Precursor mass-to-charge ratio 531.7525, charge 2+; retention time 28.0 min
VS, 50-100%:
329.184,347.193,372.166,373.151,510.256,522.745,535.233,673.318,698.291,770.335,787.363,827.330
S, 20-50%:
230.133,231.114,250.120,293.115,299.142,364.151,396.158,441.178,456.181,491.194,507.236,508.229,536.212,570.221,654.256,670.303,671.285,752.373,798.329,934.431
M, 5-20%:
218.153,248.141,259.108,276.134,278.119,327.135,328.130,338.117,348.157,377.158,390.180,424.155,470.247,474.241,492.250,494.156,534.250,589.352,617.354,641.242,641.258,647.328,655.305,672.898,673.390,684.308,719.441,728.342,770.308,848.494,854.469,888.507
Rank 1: QFNYYEAK (firm, 99%)
PTMs: none | Elemental formula: C50H67N11O15 | Precursor mass error: +8.1 ppm | Explained intensity: 65% | Backbone bonds with an ion: 6 of 7 | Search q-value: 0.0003 | Species: Homo sapiens
Annotated peaks:
218.153	y2
347.193	y3
510.256	y4
673.318	y5
787.363	y6
934.431	y7
276.134	b2
390.180	b3
329.184	y3-H2O
492.250	y4-H2O
655.305	y5-H2O
770.335	y6-NH3
259.108	b2-NH3
372.166	b3-H2O
373.151	b3-NH3
535.233	b4-H2O
536.212	b4-NH3
698.291	b5-H2O
827.330	b6-H2O
248.141	a2
522.745	prec-H2O++
293.115	YE internal
299.142	YY-CO internal
327.135	YY internal
364.151	YEA internal
441.178	NYY internal
570.221	NYYE internal

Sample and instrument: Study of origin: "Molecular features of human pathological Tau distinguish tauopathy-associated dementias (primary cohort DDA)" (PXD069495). Material from Homo sapiens was analysed. Experimental condition: material: cerebral cortex; clinical group: chronic traumatic encephalopathy; extract: sarkosyl-insoluble fraction. Proteolysis: trypsin. Instrument: timsTOF Pro.